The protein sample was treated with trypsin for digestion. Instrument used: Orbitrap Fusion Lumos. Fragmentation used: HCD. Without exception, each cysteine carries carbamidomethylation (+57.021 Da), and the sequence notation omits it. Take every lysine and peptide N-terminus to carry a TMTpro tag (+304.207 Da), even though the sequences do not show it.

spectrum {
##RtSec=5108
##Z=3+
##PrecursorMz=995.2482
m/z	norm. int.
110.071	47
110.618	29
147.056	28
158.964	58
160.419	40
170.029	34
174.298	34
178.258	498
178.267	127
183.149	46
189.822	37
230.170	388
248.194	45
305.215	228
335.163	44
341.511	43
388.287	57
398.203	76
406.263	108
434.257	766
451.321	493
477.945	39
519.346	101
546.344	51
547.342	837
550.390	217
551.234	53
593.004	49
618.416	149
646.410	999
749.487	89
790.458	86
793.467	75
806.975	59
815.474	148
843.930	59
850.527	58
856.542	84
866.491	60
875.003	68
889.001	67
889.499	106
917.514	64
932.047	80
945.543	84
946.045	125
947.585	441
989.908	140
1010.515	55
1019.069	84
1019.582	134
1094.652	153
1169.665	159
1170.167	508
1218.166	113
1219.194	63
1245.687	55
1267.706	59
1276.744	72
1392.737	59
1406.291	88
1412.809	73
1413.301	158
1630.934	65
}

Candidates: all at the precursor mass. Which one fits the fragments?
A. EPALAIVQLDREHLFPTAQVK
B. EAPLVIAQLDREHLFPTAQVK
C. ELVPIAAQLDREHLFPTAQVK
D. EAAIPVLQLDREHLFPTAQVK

C fits best. The matched b and y ions number 11 for A, 11 for B, 16 for C and 11 for D.

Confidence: 99%
Interpreted peaks:
  451.321 y1
  550.390 y2
  749.487 y4
  850.527 y5
  947.585 y6
  1094.652 y7
  815.474 y11^2+
  1169.665 y18^2+
  1219.194 y19^2+
  434.257 b1
  547.342 b2
  646.410 b3
  856.542 b5
  889.001 b13^2+
  945.543 b14^2+
  1019.069 b15^2+
  406.263 a1
  519.346 a2
  618.416 a3
  398.203 int(PTAQ)
  110.071 imm. H
  305.215 intact tag
  889.499 b13^2+ 13C
  946.045 b14^2+ 13C